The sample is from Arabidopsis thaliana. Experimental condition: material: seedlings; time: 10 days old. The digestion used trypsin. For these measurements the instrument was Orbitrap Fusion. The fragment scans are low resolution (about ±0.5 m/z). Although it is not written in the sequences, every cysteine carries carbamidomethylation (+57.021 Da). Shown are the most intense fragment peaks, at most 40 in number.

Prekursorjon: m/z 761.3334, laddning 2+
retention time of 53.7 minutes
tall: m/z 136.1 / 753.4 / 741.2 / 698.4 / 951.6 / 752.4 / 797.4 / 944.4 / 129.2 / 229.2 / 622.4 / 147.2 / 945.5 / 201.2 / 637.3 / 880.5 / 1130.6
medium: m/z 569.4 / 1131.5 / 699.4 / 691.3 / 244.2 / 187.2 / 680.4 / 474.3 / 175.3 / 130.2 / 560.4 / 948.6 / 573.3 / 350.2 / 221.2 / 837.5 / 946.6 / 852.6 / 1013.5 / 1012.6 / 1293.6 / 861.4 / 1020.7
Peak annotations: 136.1 = Y immonium, 698.4 = y_5, 752.4 = precursor-H2O(2+), 797.4 = y_6, 944.4 = y_7, 129.2 = y_1-H2O, 229.2 = b_2, 147.2 = y_1, 201.2 = a_2, 1130.6 = y_9, 569.4 = y_4, 699.4 = y_5 M+1, 680.4 = y_5-H2O, 560.4 = b_5-H2O, 1293.6 = y_10
Likeliest peptide: IDYGEFVEM[Oxidation]M[Oxidation]QK
Match confidence: almost certain
Elemental formula: C66H100N14O23S2
Mass error: -0.3 ppm
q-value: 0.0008
Neutral mass: 1520.652 Da
Order taken from the database: I1-D2, G4-E5, M9-Q11